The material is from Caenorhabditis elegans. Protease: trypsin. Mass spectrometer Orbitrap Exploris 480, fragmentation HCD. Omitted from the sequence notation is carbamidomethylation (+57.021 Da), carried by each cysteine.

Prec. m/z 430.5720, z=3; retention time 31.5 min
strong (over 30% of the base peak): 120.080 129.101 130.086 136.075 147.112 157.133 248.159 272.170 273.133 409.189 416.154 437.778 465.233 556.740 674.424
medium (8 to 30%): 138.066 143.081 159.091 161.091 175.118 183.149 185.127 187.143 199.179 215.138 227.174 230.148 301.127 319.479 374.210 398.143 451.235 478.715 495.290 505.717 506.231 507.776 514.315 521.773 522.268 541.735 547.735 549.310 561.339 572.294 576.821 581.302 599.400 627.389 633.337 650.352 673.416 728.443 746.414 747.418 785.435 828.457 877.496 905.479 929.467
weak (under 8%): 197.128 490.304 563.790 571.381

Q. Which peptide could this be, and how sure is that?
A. HYDFRPLITK
Conf.: 99%
Next best: nothing close

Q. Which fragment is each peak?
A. 147.11 (y1) | 248.16 (y2) | 571.38 (y5) | 437.78 (y7²⁺) | 495.29 (y8²⁺) | 576.82 (y9²⁺) | 301.13 (b2) | 416.15 (b3) | 929.47 (b7) | 465.23 (b7²⁺) | 521.77 (b8²⁺) | 572.29 (b9²⁺) | 129.10 (y1-H2O) | 130.09 (y1-NH3) | 230.15 (y2-H2O) | 398.14 (b3-H2O) | 563.79 (b9-NH3²⁺) | 273.13 (a2) | 187.14 (internal IT-CO) | 197.13 (internal IT-H2O) | 199.18 (internal LI-CO) | 215.14 (internal IT) | 227.17 (internal LI) | 514.32 (internal FRPL) | 120.08 (imm F) | 136.08 (imm Y)

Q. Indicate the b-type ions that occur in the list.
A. b2, b3, b7, b8 and b9.

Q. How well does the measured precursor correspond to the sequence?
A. The mass error is +1.1 ppm, as the calculated m/z is 430.5715.

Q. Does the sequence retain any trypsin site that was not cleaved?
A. The peptide contains none.

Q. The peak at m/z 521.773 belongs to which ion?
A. m/z 521.773 is assigned as b8²⁺, that is, the first 8 residues (HYDFRPLI), charge 2+.